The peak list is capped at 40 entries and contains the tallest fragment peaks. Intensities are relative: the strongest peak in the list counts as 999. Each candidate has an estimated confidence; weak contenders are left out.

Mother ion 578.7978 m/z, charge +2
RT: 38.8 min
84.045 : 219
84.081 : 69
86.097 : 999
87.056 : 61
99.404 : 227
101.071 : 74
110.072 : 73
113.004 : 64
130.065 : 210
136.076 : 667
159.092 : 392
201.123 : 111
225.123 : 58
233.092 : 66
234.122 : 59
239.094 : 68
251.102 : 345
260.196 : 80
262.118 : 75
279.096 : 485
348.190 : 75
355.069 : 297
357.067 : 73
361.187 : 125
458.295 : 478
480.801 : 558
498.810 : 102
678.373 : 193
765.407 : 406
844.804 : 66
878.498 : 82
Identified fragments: y2 +IK at 260.196; y4 +PT at 458.295; y6 +GY at 678.373; y7 +S at 765.407; y8 +I at 878.498; b2 +YD at 279.096; a2 at 251.102; internal IS at 201.123; imm. K-NH3 at 84.081; imm. L/I at 86.097; imm. Y at 136.076
Peptide call: YDISGYPTIK, probability 0.99
Chemical formula: C54H81N11O17 | Calculated monoisotopic mass: 1155.5812 Da | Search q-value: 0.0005 | Neutral mass: 1155.581 Da

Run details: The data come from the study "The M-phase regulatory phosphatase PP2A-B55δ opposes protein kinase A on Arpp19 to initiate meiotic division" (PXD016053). This sample is of Xenopus laevis origin. Proteins were proteolysed with trypsin. Acquisition instrument: Q Exactive Plus.